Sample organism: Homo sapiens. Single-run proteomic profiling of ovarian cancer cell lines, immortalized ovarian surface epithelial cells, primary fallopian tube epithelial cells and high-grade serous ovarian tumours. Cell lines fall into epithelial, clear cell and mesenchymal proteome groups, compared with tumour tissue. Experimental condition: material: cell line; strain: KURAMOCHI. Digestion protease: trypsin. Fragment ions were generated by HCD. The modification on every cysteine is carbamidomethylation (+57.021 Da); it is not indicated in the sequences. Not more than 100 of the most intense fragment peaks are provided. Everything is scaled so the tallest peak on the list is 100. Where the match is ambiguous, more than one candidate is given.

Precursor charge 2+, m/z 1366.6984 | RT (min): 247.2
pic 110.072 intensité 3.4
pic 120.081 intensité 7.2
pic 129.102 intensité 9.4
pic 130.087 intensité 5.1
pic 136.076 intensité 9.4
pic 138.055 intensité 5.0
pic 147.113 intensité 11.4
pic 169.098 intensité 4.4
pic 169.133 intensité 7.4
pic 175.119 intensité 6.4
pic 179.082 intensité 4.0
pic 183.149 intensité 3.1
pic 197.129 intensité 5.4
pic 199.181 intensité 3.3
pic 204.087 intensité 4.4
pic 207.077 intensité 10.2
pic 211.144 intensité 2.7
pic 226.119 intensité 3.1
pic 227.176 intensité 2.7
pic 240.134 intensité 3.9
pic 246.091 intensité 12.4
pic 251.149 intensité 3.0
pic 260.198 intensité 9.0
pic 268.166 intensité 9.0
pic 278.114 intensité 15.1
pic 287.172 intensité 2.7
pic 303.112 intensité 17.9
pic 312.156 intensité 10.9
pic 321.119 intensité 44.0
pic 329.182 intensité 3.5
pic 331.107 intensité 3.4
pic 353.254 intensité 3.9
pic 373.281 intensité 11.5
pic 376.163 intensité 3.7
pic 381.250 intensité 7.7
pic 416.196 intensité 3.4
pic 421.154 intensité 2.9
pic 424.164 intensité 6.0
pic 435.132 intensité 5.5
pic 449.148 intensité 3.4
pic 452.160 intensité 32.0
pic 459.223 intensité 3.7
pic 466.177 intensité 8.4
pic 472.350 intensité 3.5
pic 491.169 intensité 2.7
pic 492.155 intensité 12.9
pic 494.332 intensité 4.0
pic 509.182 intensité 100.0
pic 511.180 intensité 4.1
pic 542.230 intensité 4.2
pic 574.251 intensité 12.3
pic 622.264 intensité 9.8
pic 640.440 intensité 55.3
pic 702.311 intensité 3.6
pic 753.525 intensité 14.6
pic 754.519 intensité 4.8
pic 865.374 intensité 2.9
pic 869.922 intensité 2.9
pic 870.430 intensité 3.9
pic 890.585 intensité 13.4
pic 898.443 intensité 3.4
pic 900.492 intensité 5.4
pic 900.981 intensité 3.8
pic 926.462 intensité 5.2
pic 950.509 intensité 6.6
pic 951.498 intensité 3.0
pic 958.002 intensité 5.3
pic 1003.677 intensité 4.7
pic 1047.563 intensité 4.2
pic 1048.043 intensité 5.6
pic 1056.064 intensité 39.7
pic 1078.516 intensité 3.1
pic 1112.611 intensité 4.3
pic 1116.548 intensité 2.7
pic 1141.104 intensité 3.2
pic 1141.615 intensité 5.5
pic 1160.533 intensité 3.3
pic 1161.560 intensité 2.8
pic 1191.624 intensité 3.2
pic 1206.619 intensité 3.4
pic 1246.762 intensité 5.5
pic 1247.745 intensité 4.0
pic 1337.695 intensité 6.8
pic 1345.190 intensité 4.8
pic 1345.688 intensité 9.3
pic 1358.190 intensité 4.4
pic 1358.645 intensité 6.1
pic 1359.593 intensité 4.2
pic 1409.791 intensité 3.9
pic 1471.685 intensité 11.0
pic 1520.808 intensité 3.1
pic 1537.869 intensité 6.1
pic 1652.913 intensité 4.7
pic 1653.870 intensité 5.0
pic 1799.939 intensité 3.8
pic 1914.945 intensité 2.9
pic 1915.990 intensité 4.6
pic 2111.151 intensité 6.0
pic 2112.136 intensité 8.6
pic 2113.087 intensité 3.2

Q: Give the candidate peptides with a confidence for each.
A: [Carbamyl]-YNMGLPVDFDQYNELHLPAVILK
Probability: 99%

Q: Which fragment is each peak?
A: 147.113 -> y1, 260.198 -> y2, 373.281 -> y3, 472.350 -> y4, 640.440 -> y6, 753.525 -> y7, 890.585 -> y8, 1003.677 -> y9, 1246.762 -> y11, 1537.869 -> y13, 1652.913 -> y14, 900.492 -> y15(2+), 958.002 -> y16(2+), 2111.151 -> y18, 1056.064 -> y18(2+), 1112.611 -> y19(2+), 1141.104 -> y20(2+), 1206.619 -> y21(2+), 207.077 -> b1, 321.119 -> b2, 452.160 -> b3, 509.182 -> b4, 622.264 -> b5, 129.102 -> y1-H2O, 130.087 -> y1-NH3, 1047.563 -> y18-NH3(2+), 303.112 -> b2-H2O, 435.132 -> b3-NH3, 491.169 -> b4-H2O, 492.155 -> b4-NH3, 179.082 -> a1, 424.164 -> a3, 1358.190 -> precursor-NH3(2+), 169.098 -> int PA, 169.133 -> int PV-CO, 183.149 -> int LP-CO, 197.129 -> int PV, 199.181 -> int IL-CO, 211.144 -> int LP, 227.176 -> int IL, 246.091 -> int NM, 251.149 -> int LH, 268.166 -> int GLP, 278.114 -> int YN, 312.156 -> int PVD, 381.250 -> int LPAV, 416.196 -> int NMGL, 459.223 -> int PVDF, 494.332 -> int PAVIL, 574.251 -> int PVDFD, 702.311 -> int PVDFDQ, 110.072 -> immonium H, 120.081 -> immonium F, 136.076 -> immonium Y, 1141.615 -> y20(2+) iso1

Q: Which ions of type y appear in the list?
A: y1, y2, y3, y4, y6, y7, y8, y9, y11, y13, y14, y15, y16, y18, y19, y20 and y21.